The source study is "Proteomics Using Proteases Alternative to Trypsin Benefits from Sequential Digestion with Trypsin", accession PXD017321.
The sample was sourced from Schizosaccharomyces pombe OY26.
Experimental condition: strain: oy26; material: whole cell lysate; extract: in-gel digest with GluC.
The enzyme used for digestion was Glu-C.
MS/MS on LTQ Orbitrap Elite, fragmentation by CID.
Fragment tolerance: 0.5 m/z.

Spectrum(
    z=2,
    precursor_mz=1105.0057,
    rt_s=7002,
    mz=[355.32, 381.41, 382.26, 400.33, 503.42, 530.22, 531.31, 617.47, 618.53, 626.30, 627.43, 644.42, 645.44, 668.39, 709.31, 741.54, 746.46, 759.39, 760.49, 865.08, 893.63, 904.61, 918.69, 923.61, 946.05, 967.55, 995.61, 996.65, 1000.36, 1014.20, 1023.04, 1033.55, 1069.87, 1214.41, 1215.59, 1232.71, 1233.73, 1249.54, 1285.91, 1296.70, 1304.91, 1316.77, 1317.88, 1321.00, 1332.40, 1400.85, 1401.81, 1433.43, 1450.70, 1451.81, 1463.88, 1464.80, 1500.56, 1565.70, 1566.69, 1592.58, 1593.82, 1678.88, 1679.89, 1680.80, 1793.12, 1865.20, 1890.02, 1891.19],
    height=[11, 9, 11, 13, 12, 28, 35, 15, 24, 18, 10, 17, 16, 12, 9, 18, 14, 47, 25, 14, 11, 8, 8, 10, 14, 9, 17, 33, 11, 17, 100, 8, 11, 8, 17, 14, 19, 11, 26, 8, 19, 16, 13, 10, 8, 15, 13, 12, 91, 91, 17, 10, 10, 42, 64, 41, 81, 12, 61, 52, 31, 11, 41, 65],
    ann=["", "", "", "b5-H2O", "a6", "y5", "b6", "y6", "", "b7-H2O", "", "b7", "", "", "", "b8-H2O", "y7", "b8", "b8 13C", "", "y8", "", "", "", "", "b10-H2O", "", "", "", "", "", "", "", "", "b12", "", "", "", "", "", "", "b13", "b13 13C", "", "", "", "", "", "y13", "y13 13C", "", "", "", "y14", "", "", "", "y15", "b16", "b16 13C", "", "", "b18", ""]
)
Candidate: TASSAILDPEDDTFESPITAE
P(correct): 0.90
Theoretical neutral mass: 2207.9958 Da
Precursor error: +0.5 ppm
Bond coverage: 9 of 20
From protein: Chorismate synthase (SPCC1223.14, O74413)
Organism: Schizosaccharomyces pombe
Observed mass: 2207.997 Da